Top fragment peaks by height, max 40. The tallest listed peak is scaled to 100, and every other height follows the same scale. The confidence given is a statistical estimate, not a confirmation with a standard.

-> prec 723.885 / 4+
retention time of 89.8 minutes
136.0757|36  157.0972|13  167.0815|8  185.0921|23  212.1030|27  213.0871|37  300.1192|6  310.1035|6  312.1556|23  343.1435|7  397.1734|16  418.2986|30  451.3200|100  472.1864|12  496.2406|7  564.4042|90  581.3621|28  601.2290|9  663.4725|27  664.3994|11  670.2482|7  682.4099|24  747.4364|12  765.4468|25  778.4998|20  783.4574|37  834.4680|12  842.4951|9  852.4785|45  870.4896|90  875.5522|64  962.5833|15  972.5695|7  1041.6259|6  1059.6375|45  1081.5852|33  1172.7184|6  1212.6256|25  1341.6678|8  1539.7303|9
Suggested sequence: (+304.21)-LYTTSPNMEESYLPSPDVLK(+304.21) (firm)
Modifications: a TMTpro tag on the N-terminus and a TMTpro tag on K20; Formula: C118[13C]14H208N24[15N]4O41S; Theoretical neutral mass: 2891.5124 Da; Share of listed intensity explained: 96%; Backbone bonds with an ion: 16 of 19; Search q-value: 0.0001; Taxon: Rattus norvegicus
Peak annotations: 451.3200 (y1+); 564.4042 (y2+); 663.4725 (y3+); 778.4998 (y4+); 875.5522 (y5+); 962.5833 (y6+); 1059.6375 (y7+); 1172.7184 (y8+); 418.2986 (b1+); 581.3621 (b2+); 682.4099 (b3+); 783.4574 (b4+); 870.4896 (b5+); 1081.5852 (b7+); 1212.6256 (b8+); 1341.6678 (b9+); 1041.6259 (y7-H2O+); 664.3994 (b3-H2O+); 765.4468 (b4-H2O+); 852.4785 (b5-H2O+); 1539.7303 (b11-H2O+); 842.4951 (a5+); 157.0972 (internal SP-CO); 167.0815 (internal SP-H2O); 185.0921 (internal SP); 212.1030 (internal PN); 213.0871 (internal PD); 300.1192 (internal SPD); 312.1556 (internal PDV); 343.1435 (internal PNM); 397.1734 (internal PSPD); 472.1864 (internal PNME); 496.2406 (internal PSPDV); 601.2290 (internal PNMEE); 136.0757 (immonium Y)

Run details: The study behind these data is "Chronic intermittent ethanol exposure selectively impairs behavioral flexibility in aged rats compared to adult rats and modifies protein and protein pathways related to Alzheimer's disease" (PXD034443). The analysed material came from Rattus norvegicus. The sample: material: hippocampus; time: aged (70 weeks old at start); tmt mix: ethanol gavage and water gavage rats; fraction: 3. Enzymatic digestion was performed using trypsin. The instrument in this experiment was Q Exactive HF.